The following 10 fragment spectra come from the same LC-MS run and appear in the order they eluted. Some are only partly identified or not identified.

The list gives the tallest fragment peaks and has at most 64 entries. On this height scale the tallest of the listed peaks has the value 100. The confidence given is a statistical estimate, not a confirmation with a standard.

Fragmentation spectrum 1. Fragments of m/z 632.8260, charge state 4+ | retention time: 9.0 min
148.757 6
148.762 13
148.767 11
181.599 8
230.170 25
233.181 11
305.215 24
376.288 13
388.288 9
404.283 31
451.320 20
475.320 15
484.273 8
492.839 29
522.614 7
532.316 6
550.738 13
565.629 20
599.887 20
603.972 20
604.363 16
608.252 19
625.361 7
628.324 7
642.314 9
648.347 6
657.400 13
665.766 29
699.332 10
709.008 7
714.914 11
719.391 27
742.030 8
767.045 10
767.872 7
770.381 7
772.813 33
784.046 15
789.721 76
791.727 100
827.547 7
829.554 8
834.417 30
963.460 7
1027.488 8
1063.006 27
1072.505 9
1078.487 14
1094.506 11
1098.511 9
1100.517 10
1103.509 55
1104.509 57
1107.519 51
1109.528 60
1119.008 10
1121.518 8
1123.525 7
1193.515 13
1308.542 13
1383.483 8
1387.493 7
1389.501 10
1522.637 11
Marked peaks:
m/z 451.320: y1
m/z 492.839: y3++
m/z 599.887: y5++
m/z 657.400: y6++
m/z 714.914: y7++
m/z 522.614: y8+++
m/z 565.629: y9+++
m/z 603.972: y10+++
m/z 642.314: y11+++
m/z 1027.488: y12++
m/z 1063.006: y13++
m/z 709.008: y13+++
m/z 404.283: b1
m/z 475.320: b2
m/z 604.363: b3
m/z 719.391: b4
m/z 834.417: b5
m/z 963.460: b6
m/z 376.288: a1
m/z 628.324: p-H2O++++
m/z 305.215: tag ion
Candidate peptides:
- (tmtpro)-VAEDDEDDDVDTK(tmtpro)K(tmtpro), carrying a sodium ion in place of a proton (+21.982 Da) at an undetermined site (0.90)

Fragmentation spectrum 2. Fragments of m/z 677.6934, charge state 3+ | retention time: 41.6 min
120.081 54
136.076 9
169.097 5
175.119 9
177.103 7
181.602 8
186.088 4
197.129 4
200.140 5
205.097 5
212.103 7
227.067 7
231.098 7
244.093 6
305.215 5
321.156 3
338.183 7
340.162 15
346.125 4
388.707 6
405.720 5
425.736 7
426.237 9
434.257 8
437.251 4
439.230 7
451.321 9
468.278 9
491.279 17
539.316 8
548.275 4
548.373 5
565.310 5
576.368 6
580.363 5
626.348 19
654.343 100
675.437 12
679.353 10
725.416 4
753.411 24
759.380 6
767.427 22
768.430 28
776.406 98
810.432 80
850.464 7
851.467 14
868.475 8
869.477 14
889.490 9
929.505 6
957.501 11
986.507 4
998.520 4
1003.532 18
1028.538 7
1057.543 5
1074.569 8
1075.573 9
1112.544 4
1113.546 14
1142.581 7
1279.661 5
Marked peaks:
m/z 175.119: y1
m/z 338.183: y2
m/z 437.251: y3
m/z 565.310: y4
m/z 679.353: y5
m/z 776.406: y6
m/z 388.707: y6++
m/z 889.490: y7
m/z 1003.532: y8
m/z 1074.569: y9
m/z 434.257: b1
m/z 491.279: b2
m/z 654.343: b3
m/z 753.411: b4
m/z 810.432: b5
m/z 957.501: b6
m/z 1028.538: b7
m/z 1142.581: b8
m/z 321.156: y2-NH3
m/z 759.380: y6-NH3
m/z 986.507: y8-NH3
m/z 1057.543: y9-NH3
m/z 626.348: a3
m/z 725.416: a4
m/z 929.505: a6
m/z 177.103: internal-GF-CO
m/z 186.088: internal-AN
m/z 205.097: internal-GF
m/z 212.103: internal-PN
m/z 340.162: internal-PNQ
m/z 439.230: internal-NLPN
m/z 120.081: F immonium
m/z 136.076: Y immonium
m/z 305.215: tag ion
m/z 1075.573: y9 13C
Candidate peptides:
- (tmtpro)-EGYVGFANLPNQVYR (0.99)

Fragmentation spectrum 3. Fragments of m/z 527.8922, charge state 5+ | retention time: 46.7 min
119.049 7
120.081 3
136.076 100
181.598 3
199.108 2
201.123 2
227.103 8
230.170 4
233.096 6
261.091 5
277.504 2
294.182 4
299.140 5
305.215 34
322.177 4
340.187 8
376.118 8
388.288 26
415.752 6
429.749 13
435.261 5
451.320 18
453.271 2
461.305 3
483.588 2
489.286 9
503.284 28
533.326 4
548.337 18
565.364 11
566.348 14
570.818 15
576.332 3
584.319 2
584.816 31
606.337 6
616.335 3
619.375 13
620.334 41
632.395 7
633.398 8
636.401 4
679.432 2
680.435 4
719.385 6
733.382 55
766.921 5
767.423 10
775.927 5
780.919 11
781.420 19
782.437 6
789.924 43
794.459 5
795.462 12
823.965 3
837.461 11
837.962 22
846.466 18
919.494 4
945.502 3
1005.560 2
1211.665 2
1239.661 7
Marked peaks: none made
Candidate peptides: not identified

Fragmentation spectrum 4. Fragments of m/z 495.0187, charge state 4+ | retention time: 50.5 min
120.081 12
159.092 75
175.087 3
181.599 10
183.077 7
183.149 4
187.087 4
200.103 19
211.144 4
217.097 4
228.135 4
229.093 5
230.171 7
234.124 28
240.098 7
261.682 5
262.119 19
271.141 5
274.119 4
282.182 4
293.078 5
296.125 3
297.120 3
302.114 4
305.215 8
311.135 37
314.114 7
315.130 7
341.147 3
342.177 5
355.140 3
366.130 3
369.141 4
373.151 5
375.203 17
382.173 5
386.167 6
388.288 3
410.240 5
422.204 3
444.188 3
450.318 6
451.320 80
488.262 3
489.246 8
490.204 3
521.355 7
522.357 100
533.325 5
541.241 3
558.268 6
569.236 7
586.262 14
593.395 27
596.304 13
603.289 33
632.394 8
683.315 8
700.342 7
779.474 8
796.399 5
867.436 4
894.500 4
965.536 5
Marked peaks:
m/z 451.320: y1
m/z 522.357: y2
m/z 261.682: y2++
m/z 593.395: y3
m/z 779.474: y4
m/z 894.500: y5
m/z 965.536: y6
m/z 262.119: b2
m/z 375.203: b3
m/z 489.246: b4
m/z 603.289: b5
m/z 700.342: b6
m/z 586.262: b5-NH3
m/z 683.315: b6-NH3
m/z 796.399: b7-NH3
m/z 867.436: b8-NH3
m/z 234.124: a2
m/z 183.149: internal-PL-CO
m/z 200.103: internal-AQ
m/z 211.144: internal-PL
m/z 228.135: internal-IN
m/z 229.093: internal-NN
m/z 271.141: internal-AQA
m/z 274.119: internal-DW-CO
m/z 282.182: internal-PLA
m/z 302.114: internal-DW
m/z 315.130: internal-QAD
m/z 342.177: internal-INN
m/z 373.151: internal-ADW
m/z 386.167: internal-AQAD
m/z 410.240: internal-PLAQ
m/z 444.188: internal-ADWA
m/z 596.304: internal-PLAQAD
m/z 120.081: F immonium
m/z 159.092: W immonium
m/z 305.215: tag ion
Candidate peptides:
- NFINNPLAQADWAAK(tmtpro) (0.99)

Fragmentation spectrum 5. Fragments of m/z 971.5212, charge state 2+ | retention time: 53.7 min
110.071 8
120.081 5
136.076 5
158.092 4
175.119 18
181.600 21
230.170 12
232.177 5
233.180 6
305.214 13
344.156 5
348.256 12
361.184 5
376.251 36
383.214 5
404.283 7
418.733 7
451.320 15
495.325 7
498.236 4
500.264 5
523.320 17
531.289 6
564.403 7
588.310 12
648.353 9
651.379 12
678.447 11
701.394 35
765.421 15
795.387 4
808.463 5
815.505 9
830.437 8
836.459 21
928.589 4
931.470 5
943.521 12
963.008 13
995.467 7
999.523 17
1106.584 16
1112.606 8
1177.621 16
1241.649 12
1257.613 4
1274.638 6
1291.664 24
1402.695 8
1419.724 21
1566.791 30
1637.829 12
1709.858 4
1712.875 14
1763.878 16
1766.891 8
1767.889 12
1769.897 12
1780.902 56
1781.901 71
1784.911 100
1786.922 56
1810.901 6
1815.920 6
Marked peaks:
m/z 175.119: y1
m/z 361.184: y3
m/z 531.289: y5
m/z 588.310: y6
m/z 701.394: y7
m/z 830.437: y8
m/z 943.521: y9
m/z 1106.584: y10
m/z 1177.621: y11
m/z 1291.664: y12
m/z 1419.724: y13
m/z 1566.791: y14
m/z 376.251: b1
m/z 523.320: b2
m/z 651.379: b3
m/z 765.421: b4
m/z 836.459: b5
m/z 999.523: b6
m/z 1112.606: b7
m/z 1241.649: b8
m/z 158.092: y1-NH3
m/z 344.156: y3-NH3
m/z 1274.638: y12-NH3
m/z 1402.695: y13-NH3
m/z 348.256: a1
m/z 495.325: a2
m/z 808.463: a5
m/z 963.008: p-NH3++
m/z 120.081: F immonium
m/z 136.076: Y immonium
m/z 305.214: tag ion
Candidate peptides:
- (tmtpro)-AFQNAYLELGGLGER (0.99)

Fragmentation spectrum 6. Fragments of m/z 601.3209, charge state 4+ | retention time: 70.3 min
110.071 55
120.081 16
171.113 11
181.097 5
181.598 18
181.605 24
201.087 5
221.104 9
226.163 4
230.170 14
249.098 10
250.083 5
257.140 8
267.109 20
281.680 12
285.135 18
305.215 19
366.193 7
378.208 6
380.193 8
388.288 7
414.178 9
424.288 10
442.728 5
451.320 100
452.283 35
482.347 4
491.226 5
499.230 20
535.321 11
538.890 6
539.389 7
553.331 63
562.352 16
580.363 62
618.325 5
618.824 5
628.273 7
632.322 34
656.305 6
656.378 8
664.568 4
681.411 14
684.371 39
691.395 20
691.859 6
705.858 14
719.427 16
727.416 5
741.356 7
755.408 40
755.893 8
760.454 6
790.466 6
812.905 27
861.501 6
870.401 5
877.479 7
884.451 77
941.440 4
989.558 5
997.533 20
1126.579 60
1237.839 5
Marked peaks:
m/z 451.320: y1
m/z 226.163: y1++
m/z 580.363: y2
m/z 681.411: y3
m/z 452.283: b1
m/z 553.331: b2
m/z 684.371: b3
m/z 755.408: b4
m/z 884.451: b5
m/z 997.533: b6
m/z 1126.579: b7
m/z 632.322: b8++
m/z 705.858: b9++
m/z 812.905: b11++
m/z 562.352: y2-H2O
m/z 281.680: y2-H2O++
m/z 760.454: y4-H2O
m/z 535.321: b2-H2O
m/z 424.288: a1
m/z 656.378: a3
m/z 727.416: a4
m/z 201.087: internal-AE
m/z 249.098: internal-EH-H2O
m/z 257.140: internal-HF-CO
m/z 267.109: internal-EH
m/z 285.135: internal-HF
m/z 380.193: internal-IEH
m/z 414.178: internal-EHF
m/z 499.230: internal-HFVD
m/z 110.071: H immonium
m/z 120.081: F immonium
m/z 305.215: tag ion
Candidate peptides:
- (tmtpro)-FTMAEIEHFVDPTEK(tmtpro) (0.99)

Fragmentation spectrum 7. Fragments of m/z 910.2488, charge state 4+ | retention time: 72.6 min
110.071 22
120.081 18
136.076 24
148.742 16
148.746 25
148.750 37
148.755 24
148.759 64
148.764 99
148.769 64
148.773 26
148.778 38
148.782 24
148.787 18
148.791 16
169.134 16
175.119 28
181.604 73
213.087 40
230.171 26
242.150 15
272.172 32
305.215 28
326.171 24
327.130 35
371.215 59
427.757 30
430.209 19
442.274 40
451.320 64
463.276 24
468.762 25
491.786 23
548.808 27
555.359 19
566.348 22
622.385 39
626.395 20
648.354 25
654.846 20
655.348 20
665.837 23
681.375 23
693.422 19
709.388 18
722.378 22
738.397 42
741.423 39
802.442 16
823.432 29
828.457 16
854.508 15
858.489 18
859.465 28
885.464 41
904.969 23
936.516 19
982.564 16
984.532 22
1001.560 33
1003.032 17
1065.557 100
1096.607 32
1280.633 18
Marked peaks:
m/z 451.320: y1
m/z 622.385: y3
m/z 693.422: y4
m/z 442.274: b1
m/z 555.359: b2
m/z 626.395: b3
m/z 741.423: b4
m/z 371.215: b4++
m/z 854.508: b5
m/z 427.757: b5++
m/z 463.276: b6++
m/z 982.564: b7
m/z 491.786: b7++
m/z 1096.607: b8
m/z 548.808: b8++
m/z 665.837: b10++
m/z 722.378: b11++
m/z 828.457: b13++
m/z 885.464: y15-NH3++
m/z 1001.560: b17-H2O++
m/z 242.150: internal-LAG
m/z 430.209: internal-PAFN
m/z 110.071: H immonium
m/z 120.081: F immonium
m/z 305.215: tag ion
Candidate peptides:
- (tmtpro)-HIADLAGNPDLVLPVPAFNVINGGSHAGNK(tmtpro) with a sodium ion in place of a proton (+21.982 Da) (unlocalised) (0.40)

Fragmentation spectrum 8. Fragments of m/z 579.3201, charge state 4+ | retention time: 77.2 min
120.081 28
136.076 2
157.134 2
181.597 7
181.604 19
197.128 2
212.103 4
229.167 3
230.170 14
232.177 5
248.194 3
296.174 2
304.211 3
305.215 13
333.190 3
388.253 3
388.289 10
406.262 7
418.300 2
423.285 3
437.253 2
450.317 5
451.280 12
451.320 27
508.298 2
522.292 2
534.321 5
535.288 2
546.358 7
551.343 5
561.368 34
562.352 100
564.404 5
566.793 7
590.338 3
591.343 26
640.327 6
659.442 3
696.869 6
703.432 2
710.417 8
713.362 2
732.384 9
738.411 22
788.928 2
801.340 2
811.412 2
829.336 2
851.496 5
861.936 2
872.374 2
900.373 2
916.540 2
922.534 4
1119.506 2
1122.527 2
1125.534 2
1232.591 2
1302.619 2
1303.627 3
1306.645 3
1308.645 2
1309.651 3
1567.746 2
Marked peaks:
m/z 451.320: y1
m/z 564.404: y2
m/z 566.793: y8++
m/z 640.327: y9++
m/z 696.869: y10++
m/z 732.384: y11++
m/z 788.928: y12++
m/z 406.262: b1
m/z 534.321: b2
m/z 591.343: b3
m/z 738.411: b4
m/z 851.496: b5
m/z 922.534: b6
m/z 710.417: a4
m/z 120.081: F immonium
m/z 305.215: tag ion
Candidate peptides:
- (tmtpro)-TQGFLALFSGDTGEIK(tmtpro) and a sodium ion in place of a proton (+21.982 Da), position not fixed by the fragments (0.90)

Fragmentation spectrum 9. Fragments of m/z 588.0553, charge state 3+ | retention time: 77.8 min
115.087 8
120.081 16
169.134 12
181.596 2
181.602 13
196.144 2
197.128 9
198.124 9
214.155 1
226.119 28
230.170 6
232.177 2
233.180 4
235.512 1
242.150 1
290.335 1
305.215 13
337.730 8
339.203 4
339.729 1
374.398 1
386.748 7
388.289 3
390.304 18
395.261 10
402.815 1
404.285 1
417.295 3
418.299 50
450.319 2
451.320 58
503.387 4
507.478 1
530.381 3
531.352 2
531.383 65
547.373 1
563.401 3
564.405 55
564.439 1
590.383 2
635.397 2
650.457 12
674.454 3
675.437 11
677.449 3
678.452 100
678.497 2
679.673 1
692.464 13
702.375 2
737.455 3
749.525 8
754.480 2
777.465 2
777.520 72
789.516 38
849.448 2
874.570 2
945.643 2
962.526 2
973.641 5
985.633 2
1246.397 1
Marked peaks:
m/z 451.320: y1
m/z 564.405: y2
m/z 692.464: y3
m/z 789.516: y4
m/z 395.261: y4++
m/z 985.633: y6
m/z 418.299: b1
m/z 531.383: b2
m/z 678.452: b3
m/z 777.520: b4
m/z 874.570: b5
m/z 973.641: b6
m/z 547.373: y2-NH3
m/z 674.454: y3-H2O
m/z 675.437: y3-NH3
m/z 386.748: y4-NH3++
m/z 390.304: a1
m/z 503.387: a2
m/z 650.457: a3
m/z 749.525: a4
m/z 945.643: a6
m/z 169.134: internal-VP-CO
m/z 197.128: internal-VP
m/z 198.124: internal-PQ-CO
m/z 214.155: internal-QL-CO
m/z 226.119: internal-PQ
m/z 242.150: internal-QL
m/z 339.203: internal-PQL
m/z 120.081: F immonium
m/z 305.215: tag ion
Candidate peptides:
- (tmtpro)-IIFVPVPQLK(tmtpro) (0.99)

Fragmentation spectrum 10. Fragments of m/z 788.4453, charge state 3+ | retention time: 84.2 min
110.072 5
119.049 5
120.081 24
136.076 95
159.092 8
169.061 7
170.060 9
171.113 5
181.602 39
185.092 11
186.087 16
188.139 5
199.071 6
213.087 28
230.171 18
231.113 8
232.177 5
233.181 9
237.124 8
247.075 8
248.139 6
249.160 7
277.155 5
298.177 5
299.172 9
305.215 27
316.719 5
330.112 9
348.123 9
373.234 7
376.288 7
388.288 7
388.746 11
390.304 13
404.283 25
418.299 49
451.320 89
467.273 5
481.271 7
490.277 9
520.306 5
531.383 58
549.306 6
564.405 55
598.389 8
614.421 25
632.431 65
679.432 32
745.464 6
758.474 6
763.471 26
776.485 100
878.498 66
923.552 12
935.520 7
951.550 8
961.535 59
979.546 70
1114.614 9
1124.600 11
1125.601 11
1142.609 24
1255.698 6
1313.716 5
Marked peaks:
m/z 451.320: y1
m/z 564.405: y2
m/z 679.432: y3
m/z 776.485: y4
m/z 388.746: y4++
m/z 923.552: y5
m/z 418.299: b1
m/z 531.383: b2
m/z 632.431: b3
m/z 763.471: b4
m/z 878.498: b5
m/z 979.546: b6
m/z 1142.609: b7
m/z 1255.698: b8
m/z 758.474: y4-H2O
m/z 614.421: b3-H2O
m/z 745.464: b4-H2O
m/z 961.535: b6-H2O
m/z 1124.600: b7-H2O
m/z 390.304: a1
m/z 951.550: a6
m/z 1114.614: a7
m/z 171.113: internal-LG
m/z 185.092: internal-PD-CO
m/z 186.087: internal-GQ
m/z 213.087: internal-PD
m/z 247.075: internal-MD
m/z 249.160: internal-YL-CO
m/z 277.155: internal-YL
m/z 299.172: internal-LGQ
m/z 330.112: internal-TMD-H2O
m/z 348.123: internal-TMD
m/z 120.081: F immonium
m/z 136.076: Y immonium
m/z 305.215: tag ion
m/z 1125.601: b7-H2O 13C
Candidate peptides:
- (tmtpro)-LLTMDTYLGQFPDIK(tmtpro) (0.99)

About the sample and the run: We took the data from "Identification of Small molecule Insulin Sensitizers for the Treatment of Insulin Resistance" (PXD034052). Material from Mus musculus was analysed. Sample details: multiplex: pooled TMTpro-16plex channels of mixed experimental conditions. Peptides were generated by digestion with trypsin. Mass spectrometer Orbitrap Eclipse, fragmentation HCD.